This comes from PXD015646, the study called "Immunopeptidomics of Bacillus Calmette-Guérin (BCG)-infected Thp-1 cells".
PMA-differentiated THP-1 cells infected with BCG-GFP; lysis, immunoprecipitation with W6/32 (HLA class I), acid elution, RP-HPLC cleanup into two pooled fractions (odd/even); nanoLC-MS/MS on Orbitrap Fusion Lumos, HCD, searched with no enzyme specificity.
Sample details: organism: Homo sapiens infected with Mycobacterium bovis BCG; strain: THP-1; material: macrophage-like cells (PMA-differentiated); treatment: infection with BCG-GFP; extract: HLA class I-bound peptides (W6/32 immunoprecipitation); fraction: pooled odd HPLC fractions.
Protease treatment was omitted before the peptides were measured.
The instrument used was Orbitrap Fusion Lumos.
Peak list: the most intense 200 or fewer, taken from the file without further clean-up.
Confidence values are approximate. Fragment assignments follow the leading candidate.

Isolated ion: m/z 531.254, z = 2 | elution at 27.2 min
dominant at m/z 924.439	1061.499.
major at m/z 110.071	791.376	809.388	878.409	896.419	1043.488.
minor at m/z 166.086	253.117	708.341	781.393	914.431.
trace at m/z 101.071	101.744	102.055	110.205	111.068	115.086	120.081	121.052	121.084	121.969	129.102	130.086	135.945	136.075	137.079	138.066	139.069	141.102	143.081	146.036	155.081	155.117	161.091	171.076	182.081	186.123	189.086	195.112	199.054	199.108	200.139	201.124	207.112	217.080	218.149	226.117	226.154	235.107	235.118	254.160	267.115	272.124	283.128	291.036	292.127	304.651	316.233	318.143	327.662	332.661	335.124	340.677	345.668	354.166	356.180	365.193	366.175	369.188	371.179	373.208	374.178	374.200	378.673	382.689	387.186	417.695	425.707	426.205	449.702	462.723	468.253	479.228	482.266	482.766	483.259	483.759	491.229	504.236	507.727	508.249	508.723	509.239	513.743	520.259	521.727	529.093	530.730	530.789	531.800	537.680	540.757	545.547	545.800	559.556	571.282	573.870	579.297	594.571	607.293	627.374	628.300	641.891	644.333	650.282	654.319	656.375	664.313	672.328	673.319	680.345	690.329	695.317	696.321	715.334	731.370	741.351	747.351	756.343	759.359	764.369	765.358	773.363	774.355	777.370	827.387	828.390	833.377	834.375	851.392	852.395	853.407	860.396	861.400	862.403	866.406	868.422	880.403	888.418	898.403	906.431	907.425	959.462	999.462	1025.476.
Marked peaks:
102.055: immonium E
110.071: immonium H
120.081: immonium F
121.084: immonium F 13C
161.091: internal-ST-CO
166.086: y1
171.076: internal-ST-H2O
189.086: internal-ST
217.080: internal-ES
235.107: y2-H2O
235.118: b2
253.117: y2
254.160: internal-PR
345.668: b6-H2O 2+
354.166: y3
373.208: b3-H2O
462.723: y8 2+
520.259: b4
571.282: internal-PREST
579.297: a5
607.293: b5
672.328: internal-PRESTT
680.345: a6
690.329: b6-H2O
708.341: b6
781.393: a7
791.376: b7-H2O
809.388: b7
827.387: y7
828.390: y7 13C
868.422: a8
878.409: b8-H2O
896.419: b8
906.431: y8-H2O
924.439: y8
1061.499: prec
What it could be:
1. HPRESTTSF, probability 99%
Backbone bonds with an ion: 7 of 8
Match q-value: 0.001
Measured neutral mass: 1060.493 Da